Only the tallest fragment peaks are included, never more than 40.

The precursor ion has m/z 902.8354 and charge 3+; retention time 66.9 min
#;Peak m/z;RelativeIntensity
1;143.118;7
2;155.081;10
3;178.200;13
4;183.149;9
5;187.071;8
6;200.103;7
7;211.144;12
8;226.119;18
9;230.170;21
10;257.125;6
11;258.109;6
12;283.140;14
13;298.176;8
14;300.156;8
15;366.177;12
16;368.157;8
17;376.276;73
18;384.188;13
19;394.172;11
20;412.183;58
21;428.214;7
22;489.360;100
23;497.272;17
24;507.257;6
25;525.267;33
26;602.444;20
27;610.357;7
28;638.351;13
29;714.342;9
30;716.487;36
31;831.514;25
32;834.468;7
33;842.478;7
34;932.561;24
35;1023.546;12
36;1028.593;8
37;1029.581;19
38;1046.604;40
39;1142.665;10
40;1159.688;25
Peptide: GIEGAQASPLVPGAGEIINTDNIIK(+229.16), 0.99
Mass error: +1.5 ppm; Cleavages seen: 12 of 24; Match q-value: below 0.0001
Fragment ions:
143.118 a2
155.081 internal PG
183.149 internal PL-CO
187.071 internal EG
200.103 internal AQ
211.144 internal PL
226.119 internal PGA
230.170 cleaved tag
257.125 internal GAQ
258.109 internal EGA
283.140 internal PGAG
298.176 internal SPL
300.156 b3
376.276 y1
384.188 internal QASP
412.183 internal PGAGE
428.214 b5
489.360 y2
525.267 internal PGAGEI
602.444 y3
714.342 b8
716.487 y4
831.514 y5
842.478 y14++
932.561 y6
1023.546 b11
1028.593 y7-H2O
1029.581 y7-NH3
1046.604 y7
1142.665 y8-NH3
1159.688 y8

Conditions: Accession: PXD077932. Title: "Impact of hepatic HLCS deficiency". The sample under study is from Mus musculus. Recorded for this sample: run type: fraction series; material: liver; genotype: Hlcs floxed; time: 24 h fasted; tmt mix: eGFP-injected control and iCre-injected Hlcs liver knockout; fraction: 14. Protease used: trypsin. The instrument was Orbitrap Fusion Lumos, and the fragmentation method was HCD.